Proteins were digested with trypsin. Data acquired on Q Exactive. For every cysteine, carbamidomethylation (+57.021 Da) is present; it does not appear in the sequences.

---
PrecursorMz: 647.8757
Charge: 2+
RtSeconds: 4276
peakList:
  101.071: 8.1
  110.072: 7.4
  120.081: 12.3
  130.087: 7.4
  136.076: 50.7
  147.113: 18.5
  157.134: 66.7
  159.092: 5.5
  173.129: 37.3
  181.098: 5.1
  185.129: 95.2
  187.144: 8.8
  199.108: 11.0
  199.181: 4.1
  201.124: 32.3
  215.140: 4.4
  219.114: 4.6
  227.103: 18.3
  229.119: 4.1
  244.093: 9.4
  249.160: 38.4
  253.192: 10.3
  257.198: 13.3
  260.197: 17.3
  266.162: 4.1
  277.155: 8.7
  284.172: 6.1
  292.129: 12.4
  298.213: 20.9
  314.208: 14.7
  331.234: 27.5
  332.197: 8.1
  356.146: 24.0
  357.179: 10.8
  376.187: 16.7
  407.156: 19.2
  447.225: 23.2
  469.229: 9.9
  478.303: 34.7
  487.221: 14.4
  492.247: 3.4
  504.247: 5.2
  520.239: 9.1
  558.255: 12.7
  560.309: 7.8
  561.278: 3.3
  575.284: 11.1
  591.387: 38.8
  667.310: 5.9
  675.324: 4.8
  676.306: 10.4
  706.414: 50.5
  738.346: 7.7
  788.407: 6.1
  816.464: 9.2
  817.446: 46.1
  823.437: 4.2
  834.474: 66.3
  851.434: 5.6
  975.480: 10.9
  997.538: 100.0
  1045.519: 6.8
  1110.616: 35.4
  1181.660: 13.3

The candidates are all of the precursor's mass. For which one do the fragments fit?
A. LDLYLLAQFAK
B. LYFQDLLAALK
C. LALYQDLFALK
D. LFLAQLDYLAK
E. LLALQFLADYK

Pick C, LALYQDLFALK. Matched b and y ions stand at 3 for A, 6 for B, 13 for C, 3 for D and 4 for E.

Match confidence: 99%
Peak assignments: immonium Q at 101.071; immonium F at 120.081; y1-NH3+ at 130.087; immonium Y at 136.076; y1+ at 147.113; a2+ at 157.134; b2+ at 185.129; FA internal at 219.114; DL internal at 229.119; QD internal at 244.093; LY-CO internal at 249.160; y2+ at 260.197; LY internal at 277.155; YQ internal at 292.129; b3+ at 298.213; y3-NH3+ at 314.208; y3+ at 331.234; LFA internal at 332.197; QDL internal at 357.179; DLF internal at 376.187; YQD internal at 407.156; DLFA internal at 447.225; y4+ at 478.303; QDLF internal at 504.247; LYQD internal at 520.239; y5+ at 591.387; y6+ at 706.414; y7-H2O+ at 816.464; b7+ at 817.446; y7+ at 834.474; y8+ at 997.538; y9+ at 1110.616; y10+ at 1181.660
Looks chimeric with: SLLLPEELAWLNNYHK, charge 3, m/z 647.35; its peaks: b2+ at 201.124; y2+ at 284.172; y4+ at 561.278; y5+ at 675.324; y6+ at 788.407; y8+ at 1045.519